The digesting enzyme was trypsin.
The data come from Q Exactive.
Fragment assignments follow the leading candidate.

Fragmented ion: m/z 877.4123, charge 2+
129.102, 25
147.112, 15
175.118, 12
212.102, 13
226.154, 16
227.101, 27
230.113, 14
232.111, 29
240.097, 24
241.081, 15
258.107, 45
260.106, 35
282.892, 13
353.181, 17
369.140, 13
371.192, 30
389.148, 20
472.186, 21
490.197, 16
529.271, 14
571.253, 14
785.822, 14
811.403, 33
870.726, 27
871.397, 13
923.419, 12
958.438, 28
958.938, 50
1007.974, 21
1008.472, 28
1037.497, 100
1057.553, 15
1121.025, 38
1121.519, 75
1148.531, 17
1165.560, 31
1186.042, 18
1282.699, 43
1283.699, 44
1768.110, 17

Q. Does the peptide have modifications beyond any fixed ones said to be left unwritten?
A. Modified: yes (carbamidomethylation on C1).

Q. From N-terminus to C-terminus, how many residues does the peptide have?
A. Residue count: 15.

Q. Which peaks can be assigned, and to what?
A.
175.118: y1
529.271: y4
811.403: y7
1037.497: y9
1165.560: y10
260.106: b2
389.148: b3
490.197: b4
923.419: y8-NH3
1148.531: y10-NH3
472.186: b4-H2O
571.253: b5-H2O
232.111: a2

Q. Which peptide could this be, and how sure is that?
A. C[+57.0215]VETVQPEPNAPQER
Confidence in the match: 0.99